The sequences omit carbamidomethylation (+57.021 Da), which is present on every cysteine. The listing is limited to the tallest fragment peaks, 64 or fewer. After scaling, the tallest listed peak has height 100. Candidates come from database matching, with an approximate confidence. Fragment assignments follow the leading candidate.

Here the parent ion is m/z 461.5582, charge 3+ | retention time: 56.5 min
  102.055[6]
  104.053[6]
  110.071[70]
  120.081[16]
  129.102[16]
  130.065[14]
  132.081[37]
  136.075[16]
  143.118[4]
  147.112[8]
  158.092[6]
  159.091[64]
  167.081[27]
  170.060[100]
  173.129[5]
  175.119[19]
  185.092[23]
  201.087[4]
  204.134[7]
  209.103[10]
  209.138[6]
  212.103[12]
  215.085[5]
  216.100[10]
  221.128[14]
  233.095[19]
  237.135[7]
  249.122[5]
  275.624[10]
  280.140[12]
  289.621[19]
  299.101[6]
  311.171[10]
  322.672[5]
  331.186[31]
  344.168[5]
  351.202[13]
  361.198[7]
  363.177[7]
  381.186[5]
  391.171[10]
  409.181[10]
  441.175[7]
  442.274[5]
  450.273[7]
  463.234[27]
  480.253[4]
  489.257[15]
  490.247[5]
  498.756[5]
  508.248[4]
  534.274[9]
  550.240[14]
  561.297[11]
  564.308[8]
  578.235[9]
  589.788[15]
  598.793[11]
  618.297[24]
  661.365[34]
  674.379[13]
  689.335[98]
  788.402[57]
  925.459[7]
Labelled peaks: 175.12 = y1 +R, 361.20 = y2 +W, 489.26 = y3 +Q, 618.30 = y4 +E, 689.34 = y5 +A, 788.40 = y6 +V, 925.46 = y7 +H, 463.23 = y7(2+), 498.76 = y8(2+) +A, 534.27 = y9(2+) +A, 598.79 = y10(2+) +E, 158.09 = y1-17, 344.17 = y2-17, 490.25 = y8-17(2+), 589.79 = y10-18(2+), 201.09 = internal-EA, 209.10 = internal-AH, 209.14 = internal-HV-28, 237.14 = internal-HV, 280.14 = internal-AAH, 409.18 = internal-EAAH, 102.06 = imm(E), 110.07 = imm(H), 159.09 = imm(W)
Putative IDs: {"WEAAHVAEQWR": 0.99}
PTMs: none; Formula: C63H87N19O17; Error: +0.0 ppm; Observed mass: 1381.653 Da; Stretches of unproven order: none

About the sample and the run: Source species: Homo sapiens. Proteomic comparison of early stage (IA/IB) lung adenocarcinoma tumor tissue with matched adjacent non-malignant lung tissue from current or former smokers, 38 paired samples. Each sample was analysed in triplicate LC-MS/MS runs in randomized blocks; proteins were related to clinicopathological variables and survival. Sample details: material: lung tissue; clinical group: lung adenocarcinoma tumor; method: nanoLC-MS/MS, Q Exactive Plus, data-dependent, label-free. MS2 fragmentation method: HCD.